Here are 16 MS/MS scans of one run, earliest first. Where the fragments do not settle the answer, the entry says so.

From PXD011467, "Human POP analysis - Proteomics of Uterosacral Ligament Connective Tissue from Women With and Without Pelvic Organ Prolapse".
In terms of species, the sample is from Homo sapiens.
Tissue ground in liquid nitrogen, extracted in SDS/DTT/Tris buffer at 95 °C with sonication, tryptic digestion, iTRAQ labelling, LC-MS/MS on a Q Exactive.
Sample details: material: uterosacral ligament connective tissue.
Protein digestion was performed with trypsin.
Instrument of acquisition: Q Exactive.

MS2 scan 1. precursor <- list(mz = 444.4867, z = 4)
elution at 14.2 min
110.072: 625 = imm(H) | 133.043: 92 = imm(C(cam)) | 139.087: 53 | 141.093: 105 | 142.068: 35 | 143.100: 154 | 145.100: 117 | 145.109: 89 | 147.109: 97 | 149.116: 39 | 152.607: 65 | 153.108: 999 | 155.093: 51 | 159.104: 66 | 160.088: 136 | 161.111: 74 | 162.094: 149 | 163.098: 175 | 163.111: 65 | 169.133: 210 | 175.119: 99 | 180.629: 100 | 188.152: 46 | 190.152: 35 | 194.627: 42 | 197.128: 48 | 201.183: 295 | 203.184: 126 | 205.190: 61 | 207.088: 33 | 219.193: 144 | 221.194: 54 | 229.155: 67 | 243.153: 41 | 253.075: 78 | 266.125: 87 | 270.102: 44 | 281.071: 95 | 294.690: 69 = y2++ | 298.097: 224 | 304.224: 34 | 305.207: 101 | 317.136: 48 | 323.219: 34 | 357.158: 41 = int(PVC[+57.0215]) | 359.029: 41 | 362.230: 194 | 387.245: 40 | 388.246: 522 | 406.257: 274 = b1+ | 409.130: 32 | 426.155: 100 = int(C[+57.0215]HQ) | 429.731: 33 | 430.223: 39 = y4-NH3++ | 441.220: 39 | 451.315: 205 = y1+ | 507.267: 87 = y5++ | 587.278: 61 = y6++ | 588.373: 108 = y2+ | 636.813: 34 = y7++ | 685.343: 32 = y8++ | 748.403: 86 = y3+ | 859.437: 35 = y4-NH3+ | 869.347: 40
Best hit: [+304.2054]-TPVC[+57.0215]HQC[+57.0215]HK[+304.2054] (0.99)
Theoretical neutral mass: 1773.9228 Da

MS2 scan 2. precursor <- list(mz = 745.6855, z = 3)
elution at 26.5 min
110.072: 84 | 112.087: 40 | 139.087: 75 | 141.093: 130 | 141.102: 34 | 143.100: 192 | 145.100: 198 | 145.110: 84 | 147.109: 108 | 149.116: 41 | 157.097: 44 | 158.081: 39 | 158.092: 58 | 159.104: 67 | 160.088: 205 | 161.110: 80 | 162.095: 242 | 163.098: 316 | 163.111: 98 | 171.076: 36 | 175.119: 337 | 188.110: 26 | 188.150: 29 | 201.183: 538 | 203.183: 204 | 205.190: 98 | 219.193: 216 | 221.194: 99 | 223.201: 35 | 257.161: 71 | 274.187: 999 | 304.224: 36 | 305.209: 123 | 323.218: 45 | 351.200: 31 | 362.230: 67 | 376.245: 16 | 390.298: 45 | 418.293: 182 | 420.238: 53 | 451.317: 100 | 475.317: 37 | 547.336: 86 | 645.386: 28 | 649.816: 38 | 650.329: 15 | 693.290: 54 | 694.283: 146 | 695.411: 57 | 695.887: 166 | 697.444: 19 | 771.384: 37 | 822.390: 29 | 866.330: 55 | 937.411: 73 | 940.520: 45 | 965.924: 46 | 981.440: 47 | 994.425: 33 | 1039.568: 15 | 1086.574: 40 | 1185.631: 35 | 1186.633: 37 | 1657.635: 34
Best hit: no reliable match

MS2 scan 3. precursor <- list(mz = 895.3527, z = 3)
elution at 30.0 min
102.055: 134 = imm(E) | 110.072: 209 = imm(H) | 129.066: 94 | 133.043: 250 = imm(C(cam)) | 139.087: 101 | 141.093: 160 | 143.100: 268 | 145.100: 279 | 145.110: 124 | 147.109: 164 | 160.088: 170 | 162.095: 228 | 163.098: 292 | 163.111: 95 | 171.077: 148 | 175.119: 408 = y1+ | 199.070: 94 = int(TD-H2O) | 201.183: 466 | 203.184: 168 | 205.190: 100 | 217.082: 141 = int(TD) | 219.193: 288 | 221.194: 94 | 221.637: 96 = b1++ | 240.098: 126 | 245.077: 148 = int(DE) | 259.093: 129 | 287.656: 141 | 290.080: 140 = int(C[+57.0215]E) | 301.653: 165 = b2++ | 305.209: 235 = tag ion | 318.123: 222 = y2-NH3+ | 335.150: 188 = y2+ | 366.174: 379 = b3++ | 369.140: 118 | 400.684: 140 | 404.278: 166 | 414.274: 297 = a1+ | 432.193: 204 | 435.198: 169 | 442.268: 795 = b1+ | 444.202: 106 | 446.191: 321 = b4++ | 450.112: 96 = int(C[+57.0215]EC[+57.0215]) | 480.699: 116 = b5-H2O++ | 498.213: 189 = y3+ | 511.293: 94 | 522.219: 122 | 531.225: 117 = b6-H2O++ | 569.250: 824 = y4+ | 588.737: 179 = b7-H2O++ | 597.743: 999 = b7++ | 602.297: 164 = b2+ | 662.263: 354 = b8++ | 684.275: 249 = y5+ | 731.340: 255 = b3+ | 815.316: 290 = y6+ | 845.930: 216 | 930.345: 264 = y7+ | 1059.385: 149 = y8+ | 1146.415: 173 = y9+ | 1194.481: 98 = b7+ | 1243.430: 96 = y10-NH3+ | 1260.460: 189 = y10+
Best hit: [+304.2054]-HC[+57.0215]EC[+57.0215]STDEVNSEDMDAYC[+57.0215]R isolated at M+2 (0.99)
Theoretical neutral mass: 2681.0405 Da

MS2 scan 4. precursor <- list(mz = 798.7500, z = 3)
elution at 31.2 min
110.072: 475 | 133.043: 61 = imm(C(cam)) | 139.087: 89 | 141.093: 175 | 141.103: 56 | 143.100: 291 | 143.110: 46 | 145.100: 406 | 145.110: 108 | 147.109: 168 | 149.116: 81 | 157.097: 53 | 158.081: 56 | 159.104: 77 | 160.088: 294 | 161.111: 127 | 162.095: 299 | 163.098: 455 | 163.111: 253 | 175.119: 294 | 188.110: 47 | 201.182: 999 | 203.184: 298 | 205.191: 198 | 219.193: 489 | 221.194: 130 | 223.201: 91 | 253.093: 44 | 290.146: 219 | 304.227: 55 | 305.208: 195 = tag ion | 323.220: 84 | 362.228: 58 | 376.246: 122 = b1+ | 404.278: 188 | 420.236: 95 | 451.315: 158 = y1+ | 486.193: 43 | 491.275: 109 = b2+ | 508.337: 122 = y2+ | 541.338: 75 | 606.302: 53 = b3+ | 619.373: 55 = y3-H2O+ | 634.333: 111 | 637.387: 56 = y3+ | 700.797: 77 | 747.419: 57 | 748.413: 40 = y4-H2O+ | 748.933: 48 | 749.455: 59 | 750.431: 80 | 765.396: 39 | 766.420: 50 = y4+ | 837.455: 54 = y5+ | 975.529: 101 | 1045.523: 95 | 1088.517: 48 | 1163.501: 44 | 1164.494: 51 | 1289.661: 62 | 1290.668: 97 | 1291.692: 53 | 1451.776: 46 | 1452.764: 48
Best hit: [+304.2054]-ADDK[+304.2054]E[-18.0106]TC[+57.0215]FAEEGK[+304.2054] (0.25); alternatively [+304.2054]-ADDK[+304.2054]ET[-18.0106]C[+57.0215]FAEEGK[+304.2054] (0.10)

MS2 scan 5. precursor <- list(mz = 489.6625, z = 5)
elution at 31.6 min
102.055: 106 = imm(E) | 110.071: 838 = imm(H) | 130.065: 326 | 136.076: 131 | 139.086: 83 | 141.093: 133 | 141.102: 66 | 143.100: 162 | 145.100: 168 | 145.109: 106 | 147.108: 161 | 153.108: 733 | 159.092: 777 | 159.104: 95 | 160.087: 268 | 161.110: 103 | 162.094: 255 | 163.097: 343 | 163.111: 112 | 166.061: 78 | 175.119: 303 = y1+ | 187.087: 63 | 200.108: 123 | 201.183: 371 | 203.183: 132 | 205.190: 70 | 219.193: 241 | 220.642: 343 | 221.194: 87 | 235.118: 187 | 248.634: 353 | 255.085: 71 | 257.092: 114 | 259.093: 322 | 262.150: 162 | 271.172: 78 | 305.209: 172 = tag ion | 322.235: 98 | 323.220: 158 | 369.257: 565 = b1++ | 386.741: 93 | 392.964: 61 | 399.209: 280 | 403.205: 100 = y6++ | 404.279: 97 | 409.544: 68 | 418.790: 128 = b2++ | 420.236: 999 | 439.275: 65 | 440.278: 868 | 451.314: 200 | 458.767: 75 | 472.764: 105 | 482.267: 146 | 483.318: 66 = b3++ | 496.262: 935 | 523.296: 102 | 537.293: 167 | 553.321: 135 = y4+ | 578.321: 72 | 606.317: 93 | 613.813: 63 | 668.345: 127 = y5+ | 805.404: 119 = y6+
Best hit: [+304.2054]-K[+304.2054]VETSDEEIHDLHQR (0.65)

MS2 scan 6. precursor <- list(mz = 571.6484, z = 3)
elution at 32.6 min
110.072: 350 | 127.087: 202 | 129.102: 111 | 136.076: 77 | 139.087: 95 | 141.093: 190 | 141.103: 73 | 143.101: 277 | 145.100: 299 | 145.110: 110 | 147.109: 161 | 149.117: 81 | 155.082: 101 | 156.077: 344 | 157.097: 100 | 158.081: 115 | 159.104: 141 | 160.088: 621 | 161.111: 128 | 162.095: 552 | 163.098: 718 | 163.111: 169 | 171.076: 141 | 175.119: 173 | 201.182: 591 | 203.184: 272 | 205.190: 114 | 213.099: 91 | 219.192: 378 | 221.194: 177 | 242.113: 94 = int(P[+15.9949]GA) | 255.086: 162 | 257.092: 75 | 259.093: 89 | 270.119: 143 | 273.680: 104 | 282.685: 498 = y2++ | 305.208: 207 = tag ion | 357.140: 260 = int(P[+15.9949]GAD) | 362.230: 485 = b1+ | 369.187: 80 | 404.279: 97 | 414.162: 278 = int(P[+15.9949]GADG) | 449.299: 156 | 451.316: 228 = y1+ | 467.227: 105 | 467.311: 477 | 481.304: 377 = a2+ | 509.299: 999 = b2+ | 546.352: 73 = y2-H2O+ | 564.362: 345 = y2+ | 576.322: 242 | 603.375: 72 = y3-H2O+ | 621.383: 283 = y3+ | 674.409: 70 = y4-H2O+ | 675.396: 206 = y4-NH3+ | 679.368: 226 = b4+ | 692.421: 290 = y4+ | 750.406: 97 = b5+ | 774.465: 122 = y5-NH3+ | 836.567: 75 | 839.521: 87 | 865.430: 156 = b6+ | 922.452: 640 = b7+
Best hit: [+304.2054]-GFP[+15.9949]GADGVAGP[+15.9949]K[+304.2054] (0.75)

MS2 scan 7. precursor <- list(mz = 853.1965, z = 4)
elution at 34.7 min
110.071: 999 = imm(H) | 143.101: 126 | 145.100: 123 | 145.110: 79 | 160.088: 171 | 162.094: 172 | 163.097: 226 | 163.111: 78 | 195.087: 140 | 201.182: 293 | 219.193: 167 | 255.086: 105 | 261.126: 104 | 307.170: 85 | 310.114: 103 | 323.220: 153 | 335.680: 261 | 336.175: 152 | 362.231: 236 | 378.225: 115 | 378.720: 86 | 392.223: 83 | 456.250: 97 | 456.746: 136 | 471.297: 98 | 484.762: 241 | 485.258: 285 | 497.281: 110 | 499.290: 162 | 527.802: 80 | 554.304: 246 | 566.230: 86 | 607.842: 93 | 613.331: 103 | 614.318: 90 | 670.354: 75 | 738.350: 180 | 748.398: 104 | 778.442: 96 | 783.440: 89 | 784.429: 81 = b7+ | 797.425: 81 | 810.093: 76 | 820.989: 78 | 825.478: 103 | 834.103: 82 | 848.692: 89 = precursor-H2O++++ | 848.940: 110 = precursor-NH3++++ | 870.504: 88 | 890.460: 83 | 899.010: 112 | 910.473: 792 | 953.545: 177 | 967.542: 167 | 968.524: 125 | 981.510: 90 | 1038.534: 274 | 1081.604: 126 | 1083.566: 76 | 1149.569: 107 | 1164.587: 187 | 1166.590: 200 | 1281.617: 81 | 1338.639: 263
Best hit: VGC[+57.0215]LQLINALITPAEELDFRVHIRSELM[+15.9949]R (0.40); alternatively VGC[+57.0215]LQLINALITP[+15.9949]AEELDFRVHIRSELMR (0.15); alternatively [+304.2054]-VIQC[+57.0215]YIQYGNEEQRK[+304.2054]QAFEELR (0.15)

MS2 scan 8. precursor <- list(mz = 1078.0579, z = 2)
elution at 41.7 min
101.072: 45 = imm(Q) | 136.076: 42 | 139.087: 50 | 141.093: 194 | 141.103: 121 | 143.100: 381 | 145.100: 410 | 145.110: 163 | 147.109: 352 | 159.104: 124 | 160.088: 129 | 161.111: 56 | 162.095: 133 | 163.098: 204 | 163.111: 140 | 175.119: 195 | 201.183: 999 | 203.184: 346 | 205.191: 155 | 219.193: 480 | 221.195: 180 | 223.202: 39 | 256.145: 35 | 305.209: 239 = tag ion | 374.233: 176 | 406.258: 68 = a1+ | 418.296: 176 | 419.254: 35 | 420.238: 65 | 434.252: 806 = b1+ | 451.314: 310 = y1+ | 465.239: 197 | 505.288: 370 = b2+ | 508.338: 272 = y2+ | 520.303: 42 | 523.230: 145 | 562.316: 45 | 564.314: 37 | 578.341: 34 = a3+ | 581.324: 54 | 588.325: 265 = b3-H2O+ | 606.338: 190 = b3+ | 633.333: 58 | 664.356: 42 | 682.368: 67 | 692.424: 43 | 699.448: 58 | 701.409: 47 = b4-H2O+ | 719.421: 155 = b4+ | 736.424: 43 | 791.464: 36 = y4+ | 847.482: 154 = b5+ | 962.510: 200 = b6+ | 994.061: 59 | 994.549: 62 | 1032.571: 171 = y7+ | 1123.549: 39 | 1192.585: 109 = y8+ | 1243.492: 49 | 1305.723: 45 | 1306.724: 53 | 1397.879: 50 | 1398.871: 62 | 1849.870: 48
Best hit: [+304.2054]-EATLQDC[+57.0215]PSGPWGK[+304.2054] isolated at M+1 (0.99)
Theoretical neutral mass: 2153.1037 Da

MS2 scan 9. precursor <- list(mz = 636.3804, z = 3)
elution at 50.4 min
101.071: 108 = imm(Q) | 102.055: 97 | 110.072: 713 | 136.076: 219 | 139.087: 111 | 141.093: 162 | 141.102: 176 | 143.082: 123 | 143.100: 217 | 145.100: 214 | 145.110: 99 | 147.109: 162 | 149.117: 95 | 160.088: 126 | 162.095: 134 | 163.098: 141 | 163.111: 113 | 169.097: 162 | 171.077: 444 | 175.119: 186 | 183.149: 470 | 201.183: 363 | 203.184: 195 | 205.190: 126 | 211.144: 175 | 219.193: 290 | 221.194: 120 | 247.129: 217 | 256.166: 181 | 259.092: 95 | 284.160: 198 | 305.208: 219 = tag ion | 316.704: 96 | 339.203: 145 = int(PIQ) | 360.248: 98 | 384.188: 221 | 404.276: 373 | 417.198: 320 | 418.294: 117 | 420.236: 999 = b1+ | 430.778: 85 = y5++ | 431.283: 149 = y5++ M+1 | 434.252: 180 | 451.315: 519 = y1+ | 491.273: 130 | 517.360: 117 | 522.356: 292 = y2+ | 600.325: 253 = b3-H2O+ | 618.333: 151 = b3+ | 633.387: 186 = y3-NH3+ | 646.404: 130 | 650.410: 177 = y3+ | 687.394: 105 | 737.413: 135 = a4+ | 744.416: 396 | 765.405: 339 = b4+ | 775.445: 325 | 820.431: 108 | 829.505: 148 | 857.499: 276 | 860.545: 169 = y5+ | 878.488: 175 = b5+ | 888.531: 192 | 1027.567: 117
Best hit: [+304.2054]-DPTFIPAPIQAK[+304.2054] isolated at M+1 (0.99)
Theoretical neutral mass: 1905.1185 Da

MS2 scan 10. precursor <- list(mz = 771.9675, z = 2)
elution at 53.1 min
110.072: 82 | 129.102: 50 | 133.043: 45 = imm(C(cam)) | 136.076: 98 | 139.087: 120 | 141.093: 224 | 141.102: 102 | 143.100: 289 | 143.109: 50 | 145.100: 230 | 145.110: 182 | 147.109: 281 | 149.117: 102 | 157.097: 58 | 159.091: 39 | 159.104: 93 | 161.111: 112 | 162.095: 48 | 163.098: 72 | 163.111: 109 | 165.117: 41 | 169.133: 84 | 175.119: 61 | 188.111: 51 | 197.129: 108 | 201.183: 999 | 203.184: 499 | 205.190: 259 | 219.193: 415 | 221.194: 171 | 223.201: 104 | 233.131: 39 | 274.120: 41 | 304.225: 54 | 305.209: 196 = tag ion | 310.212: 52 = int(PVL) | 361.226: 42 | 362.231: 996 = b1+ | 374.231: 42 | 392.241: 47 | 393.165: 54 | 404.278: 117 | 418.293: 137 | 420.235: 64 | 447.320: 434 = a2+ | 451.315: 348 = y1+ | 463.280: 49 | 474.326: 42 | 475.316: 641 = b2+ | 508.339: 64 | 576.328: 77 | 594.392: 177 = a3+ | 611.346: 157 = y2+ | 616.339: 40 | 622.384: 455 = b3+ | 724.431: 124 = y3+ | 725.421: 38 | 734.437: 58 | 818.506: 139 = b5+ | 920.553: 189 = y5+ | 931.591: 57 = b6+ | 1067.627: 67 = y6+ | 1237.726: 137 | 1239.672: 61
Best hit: [+304.2054]-GIFPVLC[+57.0215]K[+304.2054] isolated at M+1 (0.99)
Theoretical neutral mass: 1540.9261 Da

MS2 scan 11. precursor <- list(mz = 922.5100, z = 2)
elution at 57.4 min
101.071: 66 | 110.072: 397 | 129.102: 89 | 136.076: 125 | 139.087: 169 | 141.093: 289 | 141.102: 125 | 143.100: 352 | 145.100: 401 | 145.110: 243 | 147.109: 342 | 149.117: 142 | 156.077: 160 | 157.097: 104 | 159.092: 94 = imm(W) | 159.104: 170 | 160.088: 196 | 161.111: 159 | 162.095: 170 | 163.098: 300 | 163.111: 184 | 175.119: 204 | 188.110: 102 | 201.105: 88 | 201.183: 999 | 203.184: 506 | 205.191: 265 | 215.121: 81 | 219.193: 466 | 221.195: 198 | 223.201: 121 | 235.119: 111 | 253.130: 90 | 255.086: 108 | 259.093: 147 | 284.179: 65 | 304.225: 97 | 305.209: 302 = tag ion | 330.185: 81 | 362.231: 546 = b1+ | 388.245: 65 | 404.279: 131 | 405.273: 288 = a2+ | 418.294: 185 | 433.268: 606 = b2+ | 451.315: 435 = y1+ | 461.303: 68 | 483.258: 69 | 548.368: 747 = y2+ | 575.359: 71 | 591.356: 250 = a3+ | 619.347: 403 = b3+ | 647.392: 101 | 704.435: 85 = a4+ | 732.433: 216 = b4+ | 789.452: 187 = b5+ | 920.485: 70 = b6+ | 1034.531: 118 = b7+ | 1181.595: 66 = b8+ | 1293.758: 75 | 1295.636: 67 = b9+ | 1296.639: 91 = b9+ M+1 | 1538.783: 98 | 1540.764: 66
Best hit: [+304.2054]-GAWLGMNFNPK[+304.2054] isolated at M+1 (0.99)
Theoretical neutral mass: 1842.0072 Da

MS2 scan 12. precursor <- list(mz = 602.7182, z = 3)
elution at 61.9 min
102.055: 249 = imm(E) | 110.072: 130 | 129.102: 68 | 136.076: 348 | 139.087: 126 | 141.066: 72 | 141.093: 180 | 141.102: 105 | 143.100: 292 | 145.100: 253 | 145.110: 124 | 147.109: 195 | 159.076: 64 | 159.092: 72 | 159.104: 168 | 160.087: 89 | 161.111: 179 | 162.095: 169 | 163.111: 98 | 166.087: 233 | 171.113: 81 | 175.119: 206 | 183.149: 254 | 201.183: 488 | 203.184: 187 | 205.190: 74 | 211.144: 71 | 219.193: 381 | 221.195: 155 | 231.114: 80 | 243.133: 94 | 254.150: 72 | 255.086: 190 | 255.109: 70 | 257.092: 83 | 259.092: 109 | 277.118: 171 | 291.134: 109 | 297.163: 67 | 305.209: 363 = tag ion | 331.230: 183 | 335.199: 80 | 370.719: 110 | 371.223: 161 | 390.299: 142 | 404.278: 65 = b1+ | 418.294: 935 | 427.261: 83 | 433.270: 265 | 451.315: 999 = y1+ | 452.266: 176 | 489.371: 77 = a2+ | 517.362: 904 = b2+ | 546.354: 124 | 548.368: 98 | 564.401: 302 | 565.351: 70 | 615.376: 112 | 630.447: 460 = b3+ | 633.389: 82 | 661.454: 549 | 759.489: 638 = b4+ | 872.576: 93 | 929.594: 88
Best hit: [+304.2054]-VLLEPPSVITK[+304.2054] isolated at M+2 (0.95)
Theoretical neutral mass: 1803.1331 Da

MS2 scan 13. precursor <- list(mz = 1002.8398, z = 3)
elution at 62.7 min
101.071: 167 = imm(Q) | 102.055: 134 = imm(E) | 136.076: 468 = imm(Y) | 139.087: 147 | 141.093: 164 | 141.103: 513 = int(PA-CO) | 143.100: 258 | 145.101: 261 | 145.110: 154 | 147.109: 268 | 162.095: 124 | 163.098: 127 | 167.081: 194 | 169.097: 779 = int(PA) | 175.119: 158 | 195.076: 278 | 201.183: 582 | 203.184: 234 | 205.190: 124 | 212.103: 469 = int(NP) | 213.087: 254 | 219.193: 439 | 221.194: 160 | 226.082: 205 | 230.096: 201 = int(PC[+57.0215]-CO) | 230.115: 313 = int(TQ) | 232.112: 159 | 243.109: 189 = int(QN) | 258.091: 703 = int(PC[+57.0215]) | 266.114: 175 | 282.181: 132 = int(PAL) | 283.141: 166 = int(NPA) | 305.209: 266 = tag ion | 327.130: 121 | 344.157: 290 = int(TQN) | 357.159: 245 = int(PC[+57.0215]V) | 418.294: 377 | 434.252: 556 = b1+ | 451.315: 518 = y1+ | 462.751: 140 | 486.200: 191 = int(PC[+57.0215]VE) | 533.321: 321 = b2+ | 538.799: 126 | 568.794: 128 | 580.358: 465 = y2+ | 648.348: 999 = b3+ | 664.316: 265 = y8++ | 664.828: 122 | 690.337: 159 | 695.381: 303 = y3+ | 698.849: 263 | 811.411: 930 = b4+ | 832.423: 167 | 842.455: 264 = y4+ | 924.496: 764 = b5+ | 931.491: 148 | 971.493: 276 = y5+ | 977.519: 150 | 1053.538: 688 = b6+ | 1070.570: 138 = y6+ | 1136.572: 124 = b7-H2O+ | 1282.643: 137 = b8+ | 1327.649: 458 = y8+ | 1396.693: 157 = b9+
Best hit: [+304.2054]-EVDYLETQNPALPC[+57.0215]VEFDEK[+304.2054] isolated at M+2 (0.99)
Theoretical neutral mass: 3003.4997 Da

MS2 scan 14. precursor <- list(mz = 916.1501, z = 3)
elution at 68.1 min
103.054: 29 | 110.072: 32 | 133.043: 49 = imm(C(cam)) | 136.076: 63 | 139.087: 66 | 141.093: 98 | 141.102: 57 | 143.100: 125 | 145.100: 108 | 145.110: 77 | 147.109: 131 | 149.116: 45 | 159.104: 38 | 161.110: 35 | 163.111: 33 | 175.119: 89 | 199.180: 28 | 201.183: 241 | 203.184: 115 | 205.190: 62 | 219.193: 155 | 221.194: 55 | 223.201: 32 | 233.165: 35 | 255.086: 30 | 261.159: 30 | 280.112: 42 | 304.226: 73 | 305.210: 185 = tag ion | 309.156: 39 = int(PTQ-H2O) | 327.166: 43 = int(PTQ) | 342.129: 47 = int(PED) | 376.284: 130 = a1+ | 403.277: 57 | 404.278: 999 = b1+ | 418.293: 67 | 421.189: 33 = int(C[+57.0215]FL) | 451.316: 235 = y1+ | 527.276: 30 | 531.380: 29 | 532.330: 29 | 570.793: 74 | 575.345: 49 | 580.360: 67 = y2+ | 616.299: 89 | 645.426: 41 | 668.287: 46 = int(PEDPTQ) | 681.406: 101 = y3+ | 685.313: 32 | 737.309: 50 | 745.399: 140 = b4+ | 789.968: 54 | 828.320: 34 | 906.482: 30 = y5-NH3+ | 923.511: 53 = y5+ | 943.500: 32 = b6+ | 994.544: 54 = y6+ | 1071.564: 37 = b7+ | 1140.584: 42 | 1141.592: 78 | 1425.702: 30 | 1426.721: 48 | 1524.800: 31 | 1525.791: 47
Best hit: [+304.2054]-VPEDPTQC[+57.0215]FLLFANQTEK[+304.2054] isolated at M+1 (0.99)
Theoretical neutral mass: 2744.4305 Da

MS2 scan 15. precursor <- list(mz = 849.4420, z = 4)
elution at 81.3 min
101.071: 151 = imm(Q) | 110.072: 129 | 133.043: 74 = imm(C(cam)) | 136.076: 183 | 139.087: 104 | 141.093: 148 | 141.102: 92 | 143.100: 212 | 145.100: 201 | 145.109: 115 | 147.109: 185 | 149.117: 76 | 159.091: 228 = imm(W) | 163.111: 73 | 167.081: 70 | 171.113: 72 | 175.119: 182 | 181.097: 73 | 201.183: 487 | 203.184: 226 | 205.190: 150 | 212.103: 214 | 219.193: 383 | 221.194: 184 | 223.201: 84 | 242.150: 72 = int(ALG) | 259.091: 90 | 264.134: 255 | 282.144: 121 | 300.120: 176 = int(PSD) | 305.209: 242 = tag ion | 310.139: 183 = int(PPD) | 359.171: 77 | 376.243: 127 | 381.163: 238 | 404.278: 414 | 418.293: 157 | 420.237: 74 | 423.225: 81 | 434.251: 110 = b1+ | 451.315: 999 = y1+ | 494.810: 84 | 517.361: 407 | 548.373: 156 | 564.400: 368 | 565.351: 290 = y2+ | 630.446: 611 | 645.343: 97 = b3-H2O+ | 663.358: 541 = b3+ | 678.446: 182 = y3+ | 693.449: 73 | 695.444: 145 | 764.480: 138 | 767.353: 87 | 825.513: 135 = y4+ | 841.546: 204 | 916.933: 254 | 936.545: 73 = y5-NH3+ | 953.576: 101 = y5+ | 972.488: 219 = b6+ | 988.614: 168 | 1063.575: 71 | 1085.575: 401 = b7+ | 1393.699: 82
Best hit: [+304.2054]-ETQPPDLPTTALGGC[+57.0215]PSDWIQFLNK[+304.2054] isolated at M+1 (0.90)
Theoretical neutral mass: 3392.7536 Da

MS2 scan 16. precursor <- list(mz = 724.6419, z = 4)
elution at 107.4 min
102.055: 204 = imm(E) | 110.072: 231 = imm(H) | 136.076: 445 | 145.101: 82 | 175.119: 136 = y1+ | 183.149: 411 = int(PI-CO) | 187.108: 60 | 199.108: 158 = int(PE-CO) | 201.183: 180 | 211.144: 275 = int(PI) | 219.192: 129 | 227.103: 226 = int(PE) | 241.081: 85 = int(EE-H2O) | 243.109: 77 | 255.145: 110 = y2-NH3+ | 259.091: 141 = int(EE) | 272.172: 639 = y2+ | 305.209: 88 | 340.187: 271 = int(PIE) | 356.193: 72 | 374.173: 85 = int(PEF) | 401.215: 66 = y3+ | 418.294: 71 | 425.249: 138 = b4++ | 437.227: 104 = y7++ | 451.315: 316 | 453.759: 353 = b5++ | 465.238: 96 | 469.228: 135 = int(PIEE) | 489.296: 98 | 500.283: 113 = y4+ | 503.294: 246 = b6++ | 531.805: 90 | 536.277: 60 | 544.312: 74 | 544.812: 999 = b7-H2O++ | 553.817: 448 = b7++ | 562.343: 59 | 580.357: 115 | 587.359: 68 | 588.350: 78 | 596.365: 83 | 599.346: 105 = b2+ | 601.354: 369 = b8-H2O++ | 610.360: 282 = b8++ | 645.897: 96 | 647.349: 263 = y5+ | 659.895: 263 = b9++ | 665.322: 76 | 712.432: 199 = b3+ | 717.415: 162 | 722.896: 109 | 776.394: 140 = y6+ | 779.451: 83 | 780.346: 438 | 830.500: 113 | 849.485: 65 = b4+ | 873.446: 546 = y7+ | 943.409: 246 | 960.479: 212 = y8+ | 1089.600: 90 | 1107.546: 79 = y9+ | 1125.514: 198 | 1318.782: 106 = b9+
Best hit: [+304.2054]-FFLHGVTLVPIEEFSPEFVEPR isolated at M+2 (0.99)
Theoretical neutral mass: 2892.5369 Da